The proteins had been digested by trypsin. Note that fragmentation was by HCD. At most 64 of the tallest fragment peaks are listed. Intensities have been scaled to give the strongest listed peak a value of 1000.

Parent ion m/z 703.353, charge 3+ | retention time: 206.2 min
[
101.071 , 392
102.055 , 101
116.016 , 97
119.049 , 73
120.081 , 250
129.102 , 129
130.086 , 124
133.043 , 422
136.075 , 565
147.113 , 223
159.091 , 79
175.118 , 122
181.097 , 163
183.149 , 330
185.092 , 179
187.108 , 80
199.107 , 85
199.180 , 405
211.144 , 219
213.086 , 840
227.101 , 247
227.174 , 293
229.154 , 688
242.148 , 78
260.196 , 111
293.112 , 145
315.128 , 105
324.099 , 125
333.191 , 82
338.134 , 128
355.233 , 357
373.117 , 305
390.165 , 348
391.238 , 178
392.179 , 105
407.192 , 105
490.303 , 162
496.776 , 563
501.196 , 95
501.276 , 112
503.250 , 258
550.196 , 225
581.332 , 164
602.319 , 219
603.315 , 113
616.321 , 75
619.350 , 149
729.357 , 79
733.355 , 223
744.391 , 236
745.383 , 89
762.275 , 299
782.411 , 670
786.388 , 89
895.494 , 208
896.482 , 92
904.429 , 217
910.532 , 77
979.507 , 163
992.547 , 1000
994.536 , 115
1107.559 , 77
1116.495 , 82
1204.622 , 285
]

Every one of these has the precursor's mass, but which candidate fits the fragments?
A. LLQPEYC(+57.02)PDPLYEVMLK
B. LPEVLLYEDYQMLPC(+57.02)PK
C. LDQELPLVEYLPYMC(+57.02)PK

Answer A: LLQPEYC(+57.02)PDPLYEVMLK. How many b and y ions does each candidate match? 17 for A, 3 for B and 1 for C.

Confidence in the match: very high
Assigned peaks:
mz,ion
147.113,y(1)
260.196,y(2)
391.238,y(3)
490.303,y(4)
619.350,y(5)
782.411,y(6)
895.494,y(7)
992.547,y(8)
496.776,y(8)++
1107.559,y(9)
1204.622,y(10)
227.174,b(2)
355.233,b(3)
581.332,b(5)
744.391,b(6)
904.429,b(7)
1116.495,b(9)
129.102,y(1)-H2O
130.086,y(1)-NH3
602.319,y(5)-NH3
199.180,a(2)
183.149,internal-PL-CO
185.092,internal-PD-CO
199.107,internal-PE-CO
211.144,internal-PL
213.086,internal-PD
227.101,internal-PE
242.148,internal-LQ
293.112,internal-EY
324.099,internal-YC(+57.02)
373.117,internal-C(+57.02)PD
390.165,internal-PEY
392.179,internal-YEV
503.250,internal-PLYE
550.196,internal-PEYC(+57.02)
733.355,internal-PLYEVM
762.275,internal-PEYC(+57.02)PD
101.071,Q immonium
102.055,E immonium
133.043,C(cam) immonium
136.075,Y immonium